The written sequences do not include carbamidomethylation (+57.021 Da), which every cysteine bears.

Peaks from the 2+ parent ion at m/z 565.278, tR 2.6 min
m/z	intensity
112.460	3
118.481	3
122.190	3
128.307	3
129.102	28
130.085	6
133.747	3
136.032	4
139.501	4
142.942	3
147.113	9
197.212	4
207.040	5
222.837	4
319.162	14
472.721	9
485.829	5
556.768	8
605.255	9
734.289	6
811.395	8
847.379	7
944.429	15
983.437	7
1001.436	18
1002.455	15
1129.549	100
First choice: KGPLENGDGDK [high]
Formula: C46H76N14O19
Calculated mass: 1128.5411 Da
Cleavages seen: 7 of 10
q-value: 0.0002
Order not fixed by the main ion series: N6-D8, G9-D10
Peak assignments:
- precursor+, 1129.549
- y1-H2O+, 129.102
- y10+, 1001.436
- y9+, 944.429
- y3+, 319.162
- y9++, 472.721
- y1+, 147.113
- y6+, 605.255
- b8+, 811.395
- precursor-NH3++, 556.768
- y8+, 847.379
- b10+, 983.437
- y7+, 734.289
- y1-NH3+, 130.085

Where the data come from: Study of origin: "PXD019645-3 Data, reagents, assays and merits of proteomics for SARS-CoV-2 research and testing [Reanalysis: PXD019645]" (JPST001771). Sample conditions: material: cells. The digesting enzyme was trypsin. The measurements were made on Orbitrap Fusion Lumos.